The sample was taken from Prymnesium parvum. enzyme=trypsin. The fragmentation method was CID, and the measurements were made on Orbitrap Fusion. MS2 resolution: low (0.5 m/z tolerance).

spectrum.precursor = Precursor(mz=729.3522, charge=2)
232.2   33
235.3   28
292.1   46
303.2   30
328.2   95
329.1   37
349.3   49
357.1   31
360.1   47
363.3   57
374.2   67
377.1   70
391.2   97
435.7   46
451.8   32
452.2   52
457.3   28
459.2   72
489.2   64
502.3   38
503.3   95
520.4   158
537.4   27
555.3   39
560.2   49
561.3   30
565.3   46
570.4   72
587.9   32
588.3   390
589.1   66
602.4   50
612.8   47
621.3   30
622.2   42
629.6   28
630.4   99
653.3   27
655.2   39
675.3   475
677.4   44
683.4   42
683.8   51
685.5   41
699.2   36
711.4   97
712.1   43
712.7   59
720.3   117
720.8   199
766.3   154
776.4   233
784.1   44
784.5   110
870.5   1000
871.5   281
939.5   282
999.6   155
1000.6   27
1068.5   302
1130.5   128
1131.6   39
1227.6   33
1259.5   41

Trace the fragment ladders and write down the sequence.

For precursor m/z 729.3522 and charge 2+: neutral mass 1456.690 Da.

Reading from the C-terminal end, the y series starts at water plus a proton (19.018):
y2 232.2: +213.2 = a mass that would fit G + R, or N + V
y3 303.2: +71.0 = A
y4 374.2: +71.0 = A
y5 503.3: +129.1 = E
y6 602.4: +99.1 = V
y(n) 870.5: +268.1 = a mass that would fit H + M
y(n) 999.6: +129.1 = E
y(n) 1130.5: +130.9 = M
y(n) 1259.5: +129.0 = E
Subtract the last y ion from the whole peptide (MH+): 198.2 = a mass that would fit P + T, or V + V

From a start of one proton (1.007), the b ions read from the N-terminal end:
b(n) 328.2: +327.2 = a gap, left open
b(n) 459.2: +131.0 = M
b(n) 588.3: +129.1 = E

The steps fix <198.2>EME<268.1>VEAA<213.2>, where a mass stands for residues that they leave open.

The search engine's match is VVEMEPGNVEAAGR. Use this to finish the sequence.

198.2 Da is VV, whose residues add up to 198.137.
268.1 Da is PGN, whose residues add up to 268.117.
213.2 Da is GR, whose residues add up to 213.123.
Peptide mass: 1456.698 Da (calculated).

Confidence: 0.99
Peak identities: y2 = 232.2; y3 = 303.2; y4 = 374.2; y5 = 503.3; y6 = 602.4; y9 = 870.5; y10 = 999.6; y11 = 1130.5; y12 = 1259.5; y12²⁺ = 630.4; b3 = 328.2; b4 = 459.2; b5 = 588.3; y4-NH3 = 357.1; b5-H2O = 570.4; a5 = 560.2; parent-H2O²⁺ = 720.3; b5+i = 589.1; y9+i = 871.5; y10+i = 1000.6; y11+i = 1131.6